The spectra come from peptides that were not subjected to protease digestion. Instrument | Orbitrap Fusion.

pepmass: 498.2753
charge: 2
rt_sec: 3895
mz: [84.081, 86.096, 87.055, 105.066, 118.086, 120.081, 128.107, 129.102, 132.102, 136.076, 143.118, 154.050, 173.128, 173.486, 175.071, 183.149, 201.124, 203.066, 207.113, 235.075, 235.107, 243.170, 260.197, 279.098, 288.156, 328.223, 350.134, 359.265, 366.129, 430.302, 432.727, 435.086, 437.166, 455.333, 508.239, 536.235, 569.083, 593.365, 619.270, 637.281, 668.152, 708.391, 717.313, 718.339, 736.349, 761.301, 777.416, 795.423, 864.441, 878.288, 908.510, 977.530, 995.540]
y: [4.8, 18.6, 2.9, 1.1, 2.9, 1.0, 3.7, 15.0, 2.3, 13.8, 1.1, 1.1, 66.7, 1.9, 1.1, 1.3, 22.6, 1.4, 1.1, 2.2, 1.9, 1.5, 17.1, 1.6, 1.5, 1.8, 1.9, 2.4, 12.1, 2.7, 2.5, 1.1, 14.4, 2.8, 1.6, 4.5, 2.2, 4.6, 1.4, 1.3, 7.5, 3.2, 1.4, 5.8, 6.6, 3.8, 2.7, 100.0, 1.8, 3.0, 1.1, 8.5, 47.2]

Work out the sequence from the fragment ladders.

A neutral mass of 994.536 Da follows from the precursor at m/z 498.2753 with charge 2+.

The y-ion series, read from the C-terminus, with a start of 19.018 (water plus a proton):
y1 132.102: +113.084 = L/I
y2 260.197: +128.095 = K
y3 359.265: +99.068 = V
y4 430.302: +71.037 = A
y5 593.365: +163.063 = Y
y6 708.391: +115.026 = D
y7 795.423: +87.032 = S
y8 908.510: +113.087 = L/I
Subtracting the last y ion from MH+: 87.03 = S

b ladder (N-terminus first), start = proton (1.007):
b2 201.124: +200.117 = a gap, perhaps L/I + S, or T + V
b3 288.156: +87.032 = S
b(n) 637.281: +349.125 = a gap, perhaps W + Y
b(n) 736.349: +99.068 = V
b(n) 864.441: +128.092 = K
Going from the last b ion to the whole peptide (MH+ minus water): 113.09 = L/I

The peptide comes out as SISDYAVKI, calculated mass 994.534 Da. Telling L from I takes more than these masses.

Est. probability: 0.99
Ion assignments:
  84.081 imm(K-17)
  86.096 imm(L/I)
  132.102 y_1
  136.076 imm(Y)
  173.128 a_2
  175.071 int. SD-28
  201.124 b_2
  203.066 int. SD
  207.113 int. YA-28
  235.107 int. YA
  243.170 y_2-17
  260.197 y_2
  279.098 int. DY
  288.156 b_3
  350.134 int. DYA
  359.265 y_3
  366.129 int. SDY
  430.302 y_4
  432.727 b_8(2+)
  437.166 int. SDYA
  593.365 y_5
  619.270 b_6-18
  637.281 b_6
  708.391 y_6
  718.339 b_7-18
  736.349 b_7
  777.416 y_7-18
  795.423 y_7
  864.441 b_8
  908.510 y_8
  995.540 p